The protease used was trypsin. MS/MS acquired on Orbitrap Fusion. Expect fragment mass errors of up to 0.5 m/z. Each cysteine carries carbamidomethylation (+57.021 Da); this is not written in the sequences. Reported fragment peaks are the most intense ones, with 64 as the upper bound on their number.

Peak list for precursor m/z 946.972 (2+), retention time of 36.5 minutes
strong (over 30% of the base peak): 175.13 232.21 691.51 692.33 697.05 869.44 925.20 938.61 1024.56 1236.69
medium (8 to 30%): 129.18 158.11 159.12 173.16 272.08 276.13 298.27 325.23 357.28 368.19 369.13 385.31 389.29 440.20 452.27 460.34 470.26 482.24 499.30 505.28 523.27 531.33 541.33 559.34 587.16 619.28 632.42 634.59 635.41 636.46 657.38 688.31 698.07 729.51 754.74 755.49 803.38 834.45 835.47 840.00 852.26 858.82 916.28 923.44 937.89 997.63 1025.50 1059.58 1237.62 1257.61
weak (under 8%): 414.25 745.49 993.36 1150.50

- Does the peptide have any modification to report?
  Modifications to report: none.

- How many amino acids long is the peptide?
  It contains 16 residues.

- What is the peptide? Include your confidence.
  * TAVNDRPDTTWHNPLR [99%]

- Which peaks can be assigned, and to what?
  y11^2 = 697.05 | y1 = 175.13 | b8 = 869.44 | y8 = 1024.56 | y10 = 1236.69 | y3 = 385.31 | precursor-18^2 = 937.89 | b6 = 657.38 | y7 = 923.44 | b4-18 = 368.19 | y8 13C = 1025.50 | y4 = 499.30 | y10 13C = 1237.62 | b2 = 173.16 | imm. W = 159.12 | b11 = 1257.61 | b3 = 272.08 | y1-17 = 158.11 | y12-18^2 = 745.49